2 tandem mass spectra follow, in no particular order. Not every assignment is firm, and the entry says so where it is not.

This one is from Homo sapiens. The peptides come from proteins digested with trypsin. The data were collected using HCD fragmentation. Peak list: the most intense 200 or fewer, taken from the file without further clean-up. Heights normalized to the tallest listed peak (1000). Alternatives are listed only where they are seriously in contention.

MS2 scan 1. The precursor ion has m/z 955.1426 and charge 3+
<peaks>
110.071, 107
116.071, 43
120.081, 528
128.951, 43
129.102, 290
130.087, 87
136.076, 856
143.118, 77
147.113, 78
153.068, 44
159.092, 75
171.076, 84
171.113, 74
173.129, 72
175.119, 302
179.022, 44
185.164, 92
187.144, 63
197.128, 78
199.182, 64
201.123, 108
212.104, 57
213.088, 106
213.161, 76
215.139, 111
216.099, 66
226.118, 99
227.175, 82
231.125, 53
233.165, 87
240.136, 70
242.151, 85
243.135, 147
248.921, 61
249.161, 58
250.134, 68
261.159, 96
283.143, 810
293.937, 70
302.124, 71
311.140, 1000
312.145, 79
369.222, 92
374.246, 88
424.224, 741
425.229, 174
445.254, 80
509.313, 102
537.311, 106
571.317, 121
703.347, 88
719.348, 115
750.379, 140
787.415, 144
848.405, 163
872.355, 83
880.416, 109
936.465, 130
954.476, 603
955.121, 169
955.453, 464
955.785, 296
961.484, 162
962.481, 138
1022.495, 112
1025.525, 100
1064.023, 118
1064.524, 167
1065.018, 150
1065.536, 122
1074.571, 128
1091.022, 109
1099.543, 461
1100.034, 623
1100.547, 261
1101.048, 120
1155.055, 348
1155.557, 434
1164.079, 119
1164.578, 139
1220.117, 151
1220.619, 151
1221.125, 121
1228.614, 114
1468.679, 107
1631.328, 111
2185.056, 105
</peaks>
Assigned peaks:
175.12 y1+ +R
719.35 y6+
848.41 y7+ +E
961.48 y8+ +I
1074.57 y9+ +L
1064.02 y18++
1099.54 y19++ +A
1220.12 y21++ +LQ
311.14 b2+ +YF
424.22 b3+ +L
537.31 b4+ +L
1091.02 y19-NH3++
1155.06 y20-NH3++
283.14 a2+
509.31 a4+
187.14 internal TL-CO
197.13 internal TL-H2O
199.18 internal LL-CO
215.14 internal TL
227.18 internal LL
233.17 internal FL-CO
242.15 internal LQ
243.14 internal IE
261.16 internal FL
374.25 internal FLL
110.07 immonium H
120.08 immonium F
136.08 immonium Y
159.09 immonium W
312.15 b2+ isotope
425.23 b3+ isotope
962.48 y8+ isotope
1064.52 y18++ isotope
1065.02 y18++ 2nd isotope
1155.56 y20-NH3++ isotope
1220.62 y21++ isotope
1221.13 y21++ 2nd isotope
Putative IDs:
- YFLLQATQVNAWDHTLIENGEMIR with an M+1 precursor: 65%
- YFLLQ[Deamidated]ATQVNAWDHTLIENGEMIR: 25%
Either deamidation, or the instrument picked a heavier isotope.

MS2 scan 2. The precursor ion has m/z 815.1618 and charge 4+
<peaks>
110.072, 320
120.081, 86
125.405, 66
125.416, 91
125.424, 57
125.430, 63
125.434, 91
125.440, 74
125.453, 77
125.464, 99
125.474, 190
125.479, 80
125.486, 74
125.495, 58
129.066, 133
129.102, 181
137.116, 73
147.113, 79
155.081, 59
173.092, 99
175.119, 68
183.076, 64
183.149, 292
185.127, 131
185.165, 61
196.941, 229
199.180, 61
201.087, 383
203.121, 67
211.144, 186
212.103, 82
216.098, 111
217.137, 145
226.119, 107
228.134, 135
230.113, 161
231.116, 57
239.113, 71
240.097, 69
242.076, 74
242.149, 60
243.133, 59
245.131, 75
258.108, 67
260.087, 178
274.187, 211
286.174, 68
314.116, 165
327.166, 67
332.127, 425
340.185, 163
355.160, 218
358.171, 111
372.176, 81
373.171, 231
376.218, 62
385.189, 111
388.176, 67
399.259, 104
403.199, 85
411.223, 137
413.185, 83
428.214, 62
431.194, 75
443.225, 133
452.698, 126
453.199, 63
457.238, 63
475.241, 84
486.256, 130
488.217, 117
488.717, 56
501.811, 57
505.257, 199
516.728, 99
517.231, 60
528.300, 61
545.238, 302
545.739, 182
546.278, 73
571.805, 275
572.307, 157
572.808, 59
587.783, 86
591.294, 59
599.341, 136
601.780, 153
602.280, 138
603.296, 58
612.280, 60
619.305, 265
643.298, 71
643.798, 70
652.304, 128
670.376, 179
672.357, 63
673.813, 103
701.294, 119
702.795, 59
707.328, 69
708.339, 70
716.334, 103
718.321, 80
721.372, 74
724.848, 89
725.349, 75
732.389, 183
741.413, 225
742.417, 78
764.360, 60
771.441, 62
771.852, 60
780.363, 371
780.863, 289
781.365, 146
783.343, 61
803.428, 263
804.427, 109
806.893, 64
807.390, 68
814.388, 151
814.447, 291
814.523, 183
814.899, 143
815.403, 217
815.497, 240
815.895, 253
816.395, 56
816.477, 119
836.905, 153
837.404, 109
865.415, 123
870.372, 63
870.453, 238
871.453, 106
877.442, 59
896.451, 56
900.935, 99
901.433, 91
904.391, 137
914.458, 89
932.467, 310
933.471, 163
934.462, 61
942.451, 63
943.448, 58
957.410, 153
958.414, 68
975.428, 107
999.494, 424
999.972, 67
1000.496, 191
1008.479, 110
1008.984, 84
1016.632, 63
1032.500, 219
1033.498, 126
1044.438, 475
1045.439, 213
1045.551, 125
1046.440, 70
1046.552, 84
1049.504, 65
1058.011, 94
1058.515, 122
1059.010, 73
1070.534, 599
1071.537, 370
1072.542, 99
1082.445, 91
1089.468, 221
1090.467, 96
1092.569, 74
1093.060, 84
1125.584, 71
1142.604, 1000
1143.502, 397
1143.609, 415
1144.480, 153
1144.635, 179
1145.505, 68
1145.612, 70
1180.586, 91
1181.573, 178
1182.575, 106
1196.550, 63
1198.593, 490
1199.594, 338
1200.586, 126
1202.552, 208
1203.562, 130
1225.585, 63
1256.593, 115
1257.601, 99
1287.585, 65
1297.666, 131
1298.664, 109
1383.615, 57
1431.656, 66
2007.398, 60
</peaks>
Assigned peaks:
147.11 y1+ +K
376.22 y3+ +QT
505.26 y4+ +E
619.31 y5+ +N
732.39 y6+ +I
803.43 y7+ +A
932.47 y8+ +E
1045.55 y9+ +L
1142.60 y10+ +P
571.81 y10++
239.11 b2+ +HT
475.24 b4+ +HV
603.30 b5+ +Q
718.32 b6+ +D
388.18 b7++ +G
904.39 b8+ +E
452.70 b8++
975.43 b9+ +A
488.22 b9++
516.73 b10++ +G
1089.47 b11+ +G
545.24 b11++
1202.55 b12+ +I
601.78 b12++
652.30 b13++ +T
1431.66 b14+ +Q
716.33 b14++
780.36 b15++ +Q
836.91 b16++ +I
865.42 b17++ +G
900.94 b18++ +A
1008.48 b20++ +TN
1058.01 b21++ +V
129.10 y1-H2O+
914.46 y8-H2O+
1125.58 y10-NH3+
701.29 b6-NH3+
957.41 b9-H2O+
643.30 b13-H2O++
707.33 b14-H2O++
771.85 b15-NH3++
942.45 b19-H2O++
999.97 b20-NH3++
1049.50 b21-NH3++
212.10 internal GAT-H2O
228.13 internal GGI
230.11 internal GAT
240.10 internal GEA-H2O
242.15 internal IGA
258.11 internal GEA
340.19 internal PLE
358.17 internal TQQ
411.22 internal PLEA
428.21 internal EAIN
110.07 immonium H
231.12 internal GAT isotope
453.20 b8++ isotope
488.72 b9++ isotope
517.23 b10++ isotope
545.74 b11++ isotope
572.31 y10++ isotope
572.81 y10++ 2nd isotope
602.28 b12++ isotope
643.80 b13-H2O++ isotope
780.86 b15++ isotope
781.37 b15++ 2nd isotope
804.43 y7+ isotope
837.40 b16++ isotope
901.43 b18++ isotope
933.47 y8+ isotope
958.41 b9-H2O+ isotope
1008.98 b20++ isotope
1046.55 y9+ isotope
1058.52 b21++ isotope
1059.01 b21++ 2nd isotope
1090.47 b11+ isotope
1143.61 y10+ isotope
1203.56 b12+ isotope
Putative IDs:
- HTHVQDGEAGGITQQIGATNVPLEAINEQTK with an M+1 precursor: 90%